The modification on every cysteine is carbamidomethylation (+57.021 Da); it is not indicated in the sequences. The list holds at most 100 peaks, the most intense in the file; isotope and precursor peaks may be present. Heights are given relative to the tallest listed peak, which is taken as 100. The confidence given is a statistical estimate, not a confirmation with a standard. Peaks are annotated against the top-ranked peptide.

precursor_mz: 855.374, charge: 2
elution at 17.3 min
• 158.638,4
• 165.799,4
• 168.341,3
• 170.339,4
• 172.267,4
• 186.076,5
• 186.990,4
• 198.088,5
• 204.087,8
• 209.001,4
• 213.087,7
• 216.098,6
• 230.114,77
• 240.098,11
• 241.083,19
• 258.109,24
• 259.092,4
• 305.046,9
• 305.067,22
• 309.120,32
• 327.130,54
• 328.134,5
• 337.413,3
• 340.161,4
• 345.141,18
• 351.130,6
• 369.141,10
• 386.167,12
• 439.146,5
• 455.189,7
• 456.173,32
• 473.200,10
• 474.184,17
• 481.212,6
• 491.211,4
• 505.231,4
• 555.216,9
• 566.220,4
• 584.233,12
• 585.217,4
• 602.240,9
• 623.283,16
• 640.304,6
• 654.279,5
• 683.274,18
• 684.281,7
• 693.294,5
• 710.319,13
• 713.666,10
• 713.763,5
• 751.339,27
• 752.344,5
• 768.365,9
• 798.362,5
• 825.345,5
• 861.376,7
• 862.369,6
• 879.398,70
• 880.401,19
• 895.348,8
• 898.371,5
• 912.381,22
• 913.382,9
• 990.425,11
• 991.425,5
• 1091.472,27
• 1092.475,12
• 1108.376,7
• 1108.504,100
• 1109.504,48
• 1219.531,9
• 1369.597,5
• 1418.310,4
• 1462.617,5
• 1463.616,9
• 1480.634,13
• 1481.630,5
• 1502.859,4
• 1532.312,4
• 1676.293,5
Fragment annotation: 230.114 y2 +PN, 623.283 y5 +HQQ, 710.319 y6 +S, 825.345 y7 +D, 912.381 y8 +S, 1108.504 y10 +PV, 345.141 b3 +ESQ, 474.184 b4 +E, 602.240 b5 +Q, 798.362 b7 +PV, 1480.634 b13, 213.087 y2-NH3, 340.161 y3-H2O, 693.294 y6-NH3, 895.348 y8-NH3, 1091.472 y10-NH3, 1219.531 y11-NH3, 327.130 b3-H2O, 456.173 b4-H2O, 584.233 b5-H2O, 585.217 b5-NH3, 1462.617 b13-H2O, 1463.616 b13-NH3, 198.088 int SQ-H2O, 216.098 int SQ, 240.098 int QE-H2O, 258.109 int QE, 386.167 int QEQ, 473.200 int SQEQ, 481.212 int SHQQ, 328.134 b3-H2O isotope, 913.382 y8 isotope, 1092.475 y10-NH3 isotope, 1109.504 y10 isotope, 1481.630 b13 isotope
Potential peptides:
  ESQEQPVSDSHQQPN (75%)
  EQSEQPVSDSHQQPN (20%)
Two adjacent residues could be the other way round.
Measured neutral mass: 1708.733 Da

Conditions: Sample origin: Mus musculus. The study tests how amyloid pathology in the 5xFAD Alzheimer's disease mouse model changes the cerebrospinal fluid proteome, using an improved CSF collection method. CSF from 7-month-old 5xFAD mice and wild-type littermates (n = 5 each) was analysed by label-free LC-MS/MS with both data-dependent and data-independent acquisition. Enzyme: trypsin. Precursors were fragmented using HCD; instrument: Q Exactive HF.